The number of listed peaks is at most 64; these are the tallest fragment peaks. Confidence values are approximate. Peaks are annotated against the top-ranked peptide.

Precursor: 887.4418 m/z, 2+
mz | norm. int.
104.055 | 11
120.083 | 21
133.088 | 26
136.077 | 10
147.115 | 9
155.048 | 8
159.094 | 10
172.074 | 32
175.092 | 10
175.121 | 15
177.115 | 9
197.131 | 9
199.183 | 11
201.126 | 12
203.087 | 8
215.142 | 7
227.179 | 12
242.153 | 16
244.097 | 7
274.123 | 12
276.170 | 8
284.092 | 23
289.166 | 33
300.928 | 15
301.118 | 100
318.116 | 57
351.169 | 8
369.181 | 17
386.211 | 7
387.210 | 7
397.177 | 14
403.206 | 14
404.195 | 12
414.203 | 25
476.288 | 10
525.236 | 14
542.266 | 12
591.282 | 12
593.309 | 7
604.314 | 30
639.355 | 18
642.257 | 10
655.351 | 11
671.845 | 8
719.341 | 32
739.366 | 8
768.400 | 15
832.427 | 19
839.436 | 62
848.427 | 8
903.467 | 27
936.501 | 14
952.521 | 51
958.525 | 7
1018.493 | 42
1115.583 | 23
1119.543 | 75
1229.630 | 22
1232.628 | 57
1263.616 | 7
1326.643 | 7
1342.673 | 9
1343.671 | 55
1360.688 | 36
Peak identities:
104.055  immonium M
136.077  immonium Y
175.092  a2+
175.121  y1+
203.087  b2+
276.170  y2+
318.116  b3+
414.203  int. ADIN
476.288  y4+
639.355  y5+
642.257  b6-NH3+
768.400  y6+
839.436  y7+
952.521  y8+
1115.583  y9+
1229.630  y10+
1326.643  y11-NH3+
1343.671  y11+
Proposed sequence: MADINNYIAEYTVTR, probability 99%
Mods: none | Molecular formula: C77H120N20O26S | Calculated mass: 1772.8403 Da | Mass error: +16.2 ppm | Matched intensity: 32% | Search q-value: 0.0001 | Measured neutral mass: 1772.869 Da | Residues the ladder does not order: M1-A2, T12-V13

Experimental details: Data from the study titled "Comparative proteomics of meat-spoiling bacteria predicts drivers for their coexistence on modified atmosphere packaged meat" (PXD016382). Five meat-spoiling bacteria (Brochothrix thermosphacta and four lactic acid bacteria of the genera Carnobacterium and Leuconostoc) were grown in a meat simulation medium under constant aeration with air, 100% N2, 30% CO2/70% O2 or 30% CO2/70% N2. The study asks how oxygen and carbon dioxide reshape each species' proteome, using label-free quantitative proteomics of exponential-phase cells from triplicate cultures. Sample details: material: bacterial cells; medium: meat simulation medium; time: exponential growth phase. Digested with trypsin. Measured on Q Exactive HF-X (HCD).